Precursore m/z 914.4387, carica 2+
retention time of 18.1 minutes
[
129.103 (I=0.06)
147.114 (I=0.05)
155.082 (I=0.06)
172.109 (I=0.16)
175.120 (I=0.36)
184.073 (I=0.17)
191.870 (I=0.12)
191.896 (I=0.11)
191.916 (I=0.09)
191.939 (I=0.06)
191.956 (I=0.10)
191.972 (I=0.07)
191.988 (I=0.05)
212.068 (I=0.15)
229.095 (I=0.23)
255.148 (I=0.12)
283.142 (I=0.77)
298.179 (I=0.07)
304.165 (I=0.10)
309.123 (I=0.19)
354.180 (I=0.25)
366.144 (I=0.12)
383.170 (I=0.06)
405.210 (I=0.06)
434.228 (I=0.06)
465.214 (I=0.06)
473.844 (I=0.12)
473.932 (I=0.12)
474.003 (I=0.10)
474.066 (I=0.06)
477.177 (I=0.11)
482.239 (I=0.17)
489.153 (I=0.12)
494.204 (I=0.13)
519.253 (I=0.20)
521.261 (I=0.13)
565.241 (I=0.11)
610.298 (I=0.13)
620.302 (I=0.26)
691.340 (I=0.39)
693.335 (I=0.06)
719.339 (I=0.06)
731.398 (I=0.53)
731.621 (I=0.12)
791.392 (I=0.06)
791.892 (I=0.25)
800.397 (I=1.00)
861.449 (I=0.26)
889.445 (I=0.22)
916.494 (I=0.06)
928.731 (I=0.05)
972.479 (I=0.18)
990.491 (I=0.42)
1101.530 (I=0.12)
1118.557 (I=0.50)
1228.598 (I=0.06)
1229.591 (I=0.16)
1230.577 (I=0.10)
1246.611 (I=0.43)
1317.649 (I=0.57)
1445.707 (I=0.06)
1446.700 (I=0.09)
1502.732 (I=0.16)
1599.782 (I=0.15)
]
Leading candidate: NNPGQAQQT[+27.9949]GLATNTER (85%) or anything else (15%)
Chemical formula: C72H118N26O30
Monoisotopic mass: 1826.8507 Da
Protein match: Protein SLX4IP (SLX4IP, Q5VYV7)
Protein positions: 373-389
Fragment matches: 800.397 y15²⁺, 283.142 internal-PGQ, 1317.649 y12, 1118.557 y10, 1246.611 y11, 990.491 y9, 691.340 y6, 175.120 y1, 620.302 y5, 861.449 y8, 354.180 internal-PGQA, 229.095 b2, 519.253 y4, 309.123 b3-NH3, 972.479 y9-H2O, 482.239 internal-PGQAQ, 1502.732 y14, 1229.591 y11-NH3, 1599.782 y15, 212.068 b2-NH3, 494.204 b5-NH3, 610.298 internal-PGQAQQ, 366.144 b4-NH3, 1101.530 y10-NH3, 565.241 b6-NH3, 304.165 y2, 1446.700 y13 M+1, 1228.598 y11-H2O, 1445.707 y13, 405.210 y3, 383.170 b4, 791.392 y15-H2O²⁺, 155.082 internal-PG

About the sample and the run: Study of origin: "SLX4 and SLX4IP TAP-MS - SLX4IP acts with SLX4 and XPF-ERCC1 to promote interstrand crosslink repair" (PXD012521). Origin (species): Homo sapiens. Sample details: strain: HEK293T; material: cells; genotype: stable expression of C-terminal SFB-tagged SLX4IP; treatment: untreated; extract: tandem affinity purification (streptavidin and S-protein beads). The proteins underwent trypsin digestion. Fragmentation: HCD; instrument: Q Exactive.